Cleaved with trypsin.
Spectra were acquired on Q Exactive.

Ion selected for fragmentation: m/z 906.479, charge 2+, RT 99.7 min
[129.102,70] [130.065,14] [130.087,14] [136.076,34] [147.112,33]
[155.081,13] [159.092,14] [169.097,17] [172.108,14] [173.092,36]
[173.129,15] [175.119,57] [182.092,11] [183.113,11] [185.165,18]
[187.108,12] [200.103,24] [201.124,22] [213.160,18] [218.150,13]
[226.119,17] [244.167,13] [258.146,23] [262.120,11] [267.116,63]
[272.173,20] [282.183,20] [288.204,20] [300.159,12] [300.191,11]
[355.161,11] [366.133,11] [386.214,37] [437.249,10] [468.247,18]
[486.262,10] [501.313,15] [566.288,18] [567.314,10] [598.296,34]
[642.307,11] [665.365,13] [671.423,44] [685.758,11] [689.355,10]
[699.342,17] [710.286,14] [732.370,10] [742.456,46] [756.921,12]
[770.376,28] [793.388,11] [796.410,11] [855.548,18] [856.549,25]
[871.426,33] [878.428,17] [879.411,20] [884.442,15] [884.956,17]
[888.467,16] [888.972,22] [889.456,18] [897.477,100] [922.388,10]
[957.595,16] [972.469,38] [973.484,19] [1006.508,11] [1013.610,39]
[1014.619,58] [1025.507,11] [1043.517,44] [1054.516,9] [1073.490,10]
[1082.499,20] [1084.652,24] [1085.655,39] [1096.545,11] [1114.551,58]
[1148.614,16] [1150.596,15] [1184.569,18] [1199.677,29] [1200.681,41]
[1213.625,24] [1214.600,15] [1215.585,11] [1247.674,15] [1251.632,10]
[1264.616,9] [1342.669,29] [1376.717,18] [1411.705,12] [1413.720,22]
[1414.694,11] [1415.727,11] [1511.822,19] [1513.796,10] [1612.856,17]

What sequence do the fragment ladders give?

The precursor m/z of 906.479 at charge 2+ translates to a neutral mass of 1810.943 Da.

Reading the y ions from the C-terminus, with water plus a proton (19.018) as the start:
y1 175.119: +156.101 = R
y2 272.173: +97.054 = P
y 386.214: +114.041 = possibly N, or G + G
y 598.296: +212.082 = a gap that fits D + P (order open)
y 699.342: +101.046 = T
y 770.376: +71.034 = A
y 871.426: +101.050 = T
y 972.469: +101.043 = T
y 1043.517: +71.048 = A
y 1114.551: +71.034 = A
y 1213.625: +99.074 = V
y 1342.669: +129.044 = E
y 1413.720: +71.051 = A
The whole peptide (MH+) lies 398.23 above the last y ion, matching an unread stretch

The b series goes from the N-terminus, and its starting value is a proton (1.007):
b2 213.160: +212.153 = a gap that fits L/I + V (order open)
b3 300.191: +87.031 = S

Between the cleavages of b 300.191 and y 1413.720, by the precursor mass: 99.05 = V

Partial sequence: <212.153>SVAEVAATTAT<212.082><114.041>PR.

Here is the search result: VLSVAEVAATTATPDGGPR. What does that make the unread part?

212.153 Da is VL, whose residues add up to 212.152.
212.082 Da is PD, whose residues add up to 212.080.
114.041 Da is GG, whose residues add up to 114.043.
The peptide's calculated mass is 1810.942 Da.

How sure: high
Peaks accounted for: parent-H2O++ = 897.477, y12 = 1114.551, y1 = 175.119, y11 = 1043.517, y10 = 972.469, y4 = 386.214, y6 = 598.296, y9 = 871.426, y14 = 1342.669, y8 = 770.376, y13 = 1213.625, int(SVA) = 258.146, y15 = 1413.720, b3-H2O = 282.183, y2 = 272.173, a2 = 185.165, b2 = 213.160, y7 = 699.342, b3 = 300.191, y11-H2O = 1025.507, y12-H2O = 1096.545
Probably mixed in: SVLHEVMEQQTLSIAK/2 at m/z 906.98, with y1 = 147.112, b2 = 187.108, y2 = 218.150, b4 = 437.249, b6 = 665.365, y11 = 1247.674, y12 = 1376.717